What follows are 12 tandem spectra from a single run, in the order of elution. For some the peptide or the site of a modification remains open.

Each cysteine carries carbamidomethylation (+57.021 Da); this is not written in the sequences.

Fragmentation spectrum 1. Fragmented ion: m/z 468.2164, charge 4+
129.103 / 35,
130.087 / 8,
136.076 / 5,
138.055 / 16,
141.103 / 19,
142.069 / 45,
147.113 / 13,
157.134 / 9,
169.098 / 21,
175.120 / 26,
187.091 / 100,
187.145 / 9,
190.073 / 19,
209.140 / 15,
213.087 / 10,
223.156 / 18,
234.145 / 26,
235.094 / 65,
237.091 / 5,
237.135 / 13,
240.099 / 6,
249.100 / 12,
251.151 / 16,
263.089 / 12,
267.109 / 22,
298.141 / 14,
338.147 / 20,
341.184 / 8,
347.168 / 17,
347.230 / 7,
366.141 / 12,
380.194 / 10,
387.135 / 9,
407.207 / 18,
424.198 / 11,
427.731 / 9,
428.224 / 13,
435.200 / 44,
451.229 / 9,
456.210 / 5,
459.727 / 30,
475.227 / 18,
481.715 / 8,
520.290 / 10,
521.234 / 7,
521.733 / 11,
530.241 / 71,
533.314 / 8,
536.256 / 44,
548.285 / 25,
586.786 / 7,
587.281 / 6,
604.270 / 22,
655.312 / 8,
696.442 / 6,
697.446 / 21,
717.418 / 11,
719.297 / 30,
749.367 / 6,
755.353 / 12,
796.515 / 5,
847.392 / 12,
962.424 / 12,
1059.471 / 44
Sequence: no confident match

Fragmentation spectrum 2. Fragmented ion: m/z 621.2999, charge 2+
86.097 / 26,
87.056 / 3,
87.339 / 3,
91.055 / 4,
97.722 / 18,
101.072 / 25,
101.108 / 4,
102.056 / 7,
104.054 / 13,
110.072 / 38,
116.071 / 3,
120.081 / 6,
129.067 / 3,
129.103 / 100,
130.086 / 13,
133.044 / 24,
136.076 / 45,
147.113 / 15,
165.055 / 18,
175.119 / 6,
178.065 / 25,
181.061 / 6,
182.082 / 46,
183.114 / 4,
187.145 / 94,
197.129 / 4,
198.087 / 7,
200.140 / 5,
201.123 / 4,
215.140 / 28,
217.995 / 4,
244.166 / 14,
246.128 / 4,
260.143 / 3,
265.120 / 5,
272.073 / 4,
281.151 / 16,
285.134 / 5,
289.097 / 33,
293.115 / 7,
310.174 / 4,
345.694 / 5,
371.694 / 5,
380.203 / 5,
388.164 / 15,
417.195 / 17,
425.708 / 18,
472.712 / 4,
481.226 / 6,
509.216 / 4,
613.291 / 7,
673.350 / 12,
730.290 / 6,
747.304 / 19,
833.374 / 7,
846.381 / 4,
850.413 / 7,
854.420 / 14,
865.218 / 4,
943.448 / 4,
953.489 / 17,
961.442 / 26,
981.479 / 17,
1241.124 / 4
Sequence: CQVLQSESYK
Confidence: tentative, 60%
Alternatives: anything else (tentative, 40%)
Ion assignments: immonium L/I = 86.097, immonium Q = 101.072, immonium K = 101.108, immonium E = 102.056, y1-H2O = 129.103, y1-NH3 = 130.086, a1 = 133.044, immonium Y = 136.076, y1 = 147.113, b2-NH3 = 272.073, b2 = 289.097, y2 = 310.174, b3 = 388.164, y4-NH3 = 509.216, y5 = 613.291, y7 = 854.420, y8 = 953.489

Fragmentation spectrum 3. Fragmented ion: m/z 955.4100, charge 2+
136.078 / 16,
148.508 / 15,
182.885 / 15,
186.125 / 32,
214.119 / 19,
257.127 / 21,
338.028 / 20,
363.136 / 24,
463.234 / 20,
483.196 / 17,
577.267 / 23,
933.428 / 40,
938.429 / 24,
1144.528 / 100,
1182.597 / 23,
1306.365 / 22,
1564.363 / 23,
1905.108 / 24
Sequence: NVDNCYPNPCVNGVCK
Confidence: good, 90%
Modified residues: only the fixed ones | Intensity explained: 48% | Cleavages seen: 4 of 15 | Protein's organism: Nematostella vectensis
Ion assignments: immonium Y = 136.078, a2 = 186.125, b2 = 214.119, y4 = 463.234, y8 = 933.428, y10 = 1144.528

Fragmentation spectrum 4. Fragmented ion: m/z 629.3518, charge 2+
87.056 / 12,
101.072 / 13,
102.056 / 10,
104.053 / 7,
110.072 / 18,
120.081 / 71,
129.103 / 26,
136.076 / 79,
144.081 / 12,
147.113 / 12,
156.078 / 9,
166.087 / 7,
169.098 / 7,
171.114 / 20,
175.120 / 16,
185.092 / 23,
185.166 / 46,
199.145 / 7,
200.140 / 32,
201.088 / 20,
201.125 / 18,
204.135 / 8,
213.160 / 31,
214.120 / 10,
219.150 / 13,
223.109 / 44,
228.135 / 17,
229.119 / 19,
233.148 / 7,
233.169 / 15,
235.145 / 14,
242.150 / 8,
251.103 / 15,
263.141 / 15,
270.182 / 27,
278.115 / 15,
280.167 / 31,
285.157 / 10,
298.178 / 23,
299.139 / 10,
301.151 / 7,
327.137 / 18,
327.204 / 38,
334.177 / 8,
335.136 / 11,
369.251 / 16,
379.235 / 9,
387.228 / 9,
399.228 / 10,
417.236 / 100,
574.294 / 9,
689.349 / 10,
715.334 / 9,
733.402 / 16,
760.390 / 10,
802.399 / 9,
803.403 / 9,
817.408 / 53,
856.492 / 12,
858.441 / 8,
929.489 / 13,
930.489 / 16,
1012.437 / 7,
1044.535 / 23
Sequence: no reliable match

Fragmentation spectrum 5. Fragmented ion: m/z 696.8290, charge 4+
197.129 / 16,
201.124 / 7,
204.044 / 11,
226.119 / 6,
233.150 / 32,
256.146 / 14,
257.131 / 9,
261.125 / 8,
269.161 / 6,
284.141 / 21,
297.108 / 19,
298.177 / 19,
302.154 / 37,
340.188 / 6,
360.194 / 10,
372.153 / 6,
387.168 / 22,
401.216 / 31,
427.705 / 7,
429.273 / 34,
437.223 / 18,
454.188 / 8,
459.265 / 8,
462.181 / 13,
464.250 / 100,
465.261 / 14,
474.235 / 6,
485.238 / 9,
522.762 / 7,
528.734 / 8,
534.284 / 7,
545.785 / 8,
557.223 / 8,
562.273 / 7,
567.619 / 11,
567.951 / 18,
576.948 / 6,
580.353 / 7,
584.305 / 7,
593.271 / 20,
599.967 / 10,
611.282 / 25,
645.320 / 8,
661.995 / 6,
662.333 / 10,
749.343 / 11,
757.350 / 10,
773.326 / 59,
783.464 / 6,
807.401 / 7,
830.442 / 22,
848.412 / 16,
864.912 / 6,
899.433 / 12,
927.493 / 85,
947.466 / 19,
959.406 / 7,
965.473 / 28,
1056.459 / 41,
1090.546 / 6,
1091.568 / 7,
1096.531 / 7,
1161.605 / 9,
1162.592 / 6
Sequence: none found

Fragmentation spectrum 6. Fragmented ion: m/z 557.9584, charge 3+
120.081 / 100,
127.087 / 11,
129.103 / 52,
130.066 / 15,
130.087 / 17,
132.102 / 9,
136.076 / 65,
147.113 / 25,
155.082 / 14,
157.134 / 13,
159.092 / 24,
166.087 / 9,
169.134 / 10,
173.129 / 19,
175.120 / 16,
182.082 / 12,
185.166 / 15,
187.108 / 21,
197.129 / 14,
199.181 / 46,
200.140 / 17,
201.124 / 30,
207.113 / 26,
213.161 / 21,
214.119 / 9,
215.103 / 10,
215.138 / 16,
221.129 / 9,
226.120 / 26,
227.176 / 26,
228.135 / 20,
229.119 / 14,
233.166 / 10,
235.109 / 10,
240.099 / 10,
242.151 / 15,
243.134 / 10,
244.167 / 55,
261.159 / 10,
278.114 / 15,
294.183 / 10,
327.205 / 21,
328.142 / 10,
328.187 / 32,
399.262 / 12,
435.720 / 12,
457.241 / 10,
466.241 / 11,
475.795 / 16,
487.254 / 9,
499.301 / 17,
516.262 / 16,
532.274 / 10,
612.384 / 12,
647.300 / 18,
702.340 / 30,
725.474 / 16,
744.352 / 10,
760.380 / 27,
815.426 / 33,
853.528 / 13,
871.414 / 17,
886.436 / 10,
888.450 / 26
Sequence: RMVEWLLEQGADPK
Confidence: good, 95%
Modified residues: none | Intensity explained: 21% | Cleavages seen: 7 of 13 | Protein's organism: Nematostella vectensis
Ion assignments: y1-H2O = 129.103, y1-NH3 = 130.087, y1 = 147.113, immonium W = 159.092, y2 = 244.167, y5 = 487.254, b4 = 516.262, b5 = 702.340, y7 = 744.352, b6 = 815.426

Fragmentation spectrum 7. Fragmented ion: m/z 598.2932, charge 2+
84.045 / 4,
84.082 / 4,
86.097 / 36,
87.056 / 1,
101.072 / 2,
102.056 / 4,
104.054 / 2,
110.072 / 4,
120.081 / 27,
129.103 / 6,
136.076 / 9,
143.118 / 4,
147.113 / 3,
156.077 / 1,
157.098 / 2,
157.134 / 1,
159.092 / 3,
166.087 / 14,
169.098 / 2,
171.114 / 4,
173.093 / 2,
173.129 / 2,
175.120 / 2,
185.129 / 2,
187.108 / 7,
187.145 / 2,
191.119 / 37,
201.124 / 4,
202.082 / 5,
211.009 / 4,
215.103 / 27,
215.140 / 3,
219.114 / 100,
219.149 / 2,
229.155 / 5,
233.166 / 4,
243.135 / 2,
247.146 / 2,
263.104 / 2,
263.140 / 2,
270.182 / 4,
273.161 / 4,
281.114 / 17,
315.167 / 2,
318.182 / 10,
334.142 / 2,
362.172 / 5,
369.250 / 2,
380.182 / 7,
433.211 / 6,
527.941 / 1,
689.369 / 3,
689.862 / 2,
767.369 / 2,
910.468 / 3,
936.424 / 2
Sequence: no peptide assigned

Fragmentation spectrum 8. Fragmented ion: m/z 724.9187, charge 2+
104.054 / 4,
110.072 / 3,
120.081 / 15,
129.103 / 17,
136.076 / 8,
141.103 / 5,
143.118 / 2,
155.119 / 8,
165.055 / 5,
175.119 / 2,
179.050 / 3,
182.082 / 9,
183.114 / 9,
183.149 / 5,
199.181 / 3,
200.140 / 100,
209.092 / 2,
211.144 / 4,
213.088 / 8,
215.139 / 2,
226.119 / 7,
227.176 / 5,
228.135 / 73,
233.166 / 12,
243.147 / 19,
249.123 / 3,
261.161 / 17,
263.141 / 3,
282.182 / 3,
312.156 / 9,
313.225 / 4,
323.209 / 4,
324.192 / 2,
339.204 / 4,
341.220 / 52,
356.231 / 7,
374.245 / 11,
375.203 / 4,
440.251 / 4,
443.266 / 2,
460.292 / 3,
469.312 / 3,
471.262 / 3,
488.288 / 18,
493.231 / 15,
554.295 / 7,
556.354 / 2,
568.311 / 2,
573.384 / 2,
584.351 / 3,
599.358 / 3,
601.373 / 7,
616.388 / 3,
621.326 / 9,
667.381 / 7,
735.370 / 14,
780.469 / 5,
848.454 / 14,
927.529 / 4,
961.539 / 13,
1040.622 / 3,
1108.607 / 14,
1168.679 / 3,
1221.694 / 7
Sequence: not identified

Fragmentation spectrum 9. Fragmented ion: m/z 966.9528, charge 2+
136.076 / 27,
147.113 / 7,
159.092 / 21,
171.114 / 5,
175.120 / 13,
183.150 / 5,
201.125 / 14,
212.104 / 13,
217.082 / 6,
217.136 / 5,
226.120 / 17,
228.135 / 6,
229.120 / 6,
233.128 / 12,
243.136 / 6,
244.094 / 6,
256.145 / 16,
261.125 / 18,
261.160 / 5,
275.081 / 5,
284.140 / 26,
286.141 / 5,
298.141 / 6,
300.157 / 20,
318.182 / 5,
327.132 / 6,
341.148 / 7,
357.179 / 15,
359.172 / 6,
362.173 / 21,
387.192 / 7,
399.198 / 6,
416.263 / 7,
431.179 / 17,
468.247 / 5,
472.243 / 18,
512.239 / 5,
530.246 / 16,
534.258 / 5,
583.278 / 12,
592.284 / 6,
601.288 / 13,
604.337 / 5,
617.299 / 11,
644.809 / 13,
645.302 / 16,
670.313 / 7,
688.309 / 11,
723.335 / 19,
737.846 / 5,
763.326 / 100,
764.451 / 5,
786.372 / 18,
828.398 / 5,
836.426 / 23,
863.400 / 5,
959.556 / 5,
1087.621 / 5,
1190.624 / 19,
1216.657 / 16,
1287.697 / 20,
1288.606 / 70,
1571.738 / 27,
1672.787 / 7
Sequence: YPTPWPEQAMEWLER
Confidence: good, 85%
Alternatives: anything else (speculative, 15%)
Modified residues: none | Intensity explained: 31% | Cleavages seen: 5 of 14 | Protein's organism: Nematostella vectensis
Ion assignments: immonium Y = 136.076, immonium W = 159.092, y1 = 175.120, a2 = 233.128, b2 = 261.125, b3 = 362.173, y10^2+ = 644.809, b5 = 645.302, y11^2+ = 737.846, y12^2+ = 786.372, y10 = 1288.606, y12 = 1571.738, y13 = 1672.787

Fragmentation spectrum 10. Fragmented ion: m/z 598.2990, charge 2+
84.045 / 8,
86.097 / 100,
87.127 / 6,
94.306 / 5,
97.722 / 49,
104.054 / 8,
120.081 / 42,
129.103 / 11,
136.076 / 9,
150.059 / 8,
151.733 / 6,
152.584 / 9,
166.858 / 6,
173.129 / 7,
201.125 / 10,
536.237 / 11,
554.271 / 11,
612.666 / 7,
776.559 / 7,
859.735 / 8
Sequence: unassigned

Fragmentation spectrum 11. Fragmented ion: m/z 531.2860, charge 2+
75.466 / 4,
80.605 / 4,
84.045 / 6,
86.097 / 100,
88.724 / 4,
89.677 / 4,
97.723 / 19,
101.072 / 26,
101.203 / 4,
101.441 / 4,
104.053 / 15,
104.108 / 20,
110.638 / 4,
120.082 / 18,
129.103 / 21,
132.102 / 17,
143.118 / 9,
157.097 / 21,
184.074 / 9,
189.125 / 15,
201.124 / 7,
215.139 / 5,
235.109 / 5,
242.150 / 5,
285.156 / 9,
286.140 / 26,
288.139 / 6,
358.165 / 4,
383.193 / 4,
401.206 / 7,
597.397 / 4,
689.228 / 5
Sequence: unknown

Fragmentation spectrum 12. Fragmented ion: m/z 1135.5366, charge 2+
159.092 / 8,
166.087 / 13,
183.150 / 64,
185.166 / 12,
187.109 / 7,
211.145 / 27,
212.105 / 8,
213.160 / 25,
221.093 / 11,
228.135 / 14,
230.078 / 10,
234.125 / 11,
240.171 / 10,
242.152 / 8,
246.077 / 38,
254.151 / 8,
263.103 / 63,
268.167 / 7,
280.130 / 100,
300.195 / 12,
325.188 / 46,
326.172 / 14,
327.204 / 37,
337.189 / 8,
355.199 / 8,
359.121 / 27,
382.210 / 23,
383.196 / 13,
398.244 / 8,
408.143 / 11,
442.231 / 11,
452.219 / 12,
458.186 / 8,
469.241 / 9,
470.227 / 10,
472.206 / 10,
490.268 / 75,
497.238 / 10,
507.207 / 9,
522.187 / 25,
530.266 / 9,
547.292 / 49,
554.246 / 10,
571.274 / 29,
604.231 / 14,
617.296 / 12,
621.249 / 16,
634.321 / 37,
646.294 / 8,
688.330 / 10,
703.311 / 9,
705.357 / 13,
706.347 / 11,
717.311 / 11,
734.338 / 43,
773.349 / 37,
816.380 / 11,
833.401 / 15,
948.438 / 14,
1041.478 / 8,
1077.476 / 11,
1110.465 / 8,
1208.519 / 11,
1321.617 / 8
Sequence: no peptide assigned

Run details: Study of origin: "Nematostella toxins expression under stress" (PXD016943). Derived from Nematostella vectensis. Sample details: material: whole polyps (3 females pooled); strain: North Carolina population; treatment: control (20 °C, normal conditions). The digestion used trypsin. Precursors were fragmented using HCD; instrument: Q Exactive.